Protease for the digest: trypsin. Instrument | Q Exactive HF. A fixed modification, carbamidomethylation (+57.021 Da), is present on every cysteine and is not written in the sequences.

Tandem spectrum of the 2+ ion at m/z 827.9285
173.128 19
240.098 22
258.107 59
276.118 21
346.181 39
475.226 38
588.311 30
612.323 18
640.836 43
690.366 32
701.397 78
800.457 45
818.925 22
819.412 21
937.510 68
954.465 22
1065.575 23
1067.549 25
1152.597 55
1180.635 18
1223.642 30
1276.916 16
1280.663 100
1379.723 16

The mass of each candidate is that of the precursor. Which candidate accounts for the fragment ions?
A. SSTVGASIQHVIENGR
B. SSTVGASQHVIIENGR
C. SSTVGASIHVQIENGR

B = SSTVGASQHVIIENGR.

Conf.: confident, 99%
Peak annotations: b3-H2O at 258.107 | b3 at 276.118 | y3 at 346.181 | y4 at 475.226 | y5 at 588.311 | y11^2 at 612.323 | y12^2 at 640.836 | y13^2 at 690.366 | y6 at 701.397 | y7 at 800.457 | precursor-H2O^2 at 818.925 | precursor-NH3^2 at 819.412 | y8 at 937.510 | b10 at 954.465 | y9 at 1065.575 | b11 at 1067.549 | y10 at 1152.597 | b12 at 1180.635 | y11 at 1223.642 | y12 at 1280.663 | y13 at 1379.723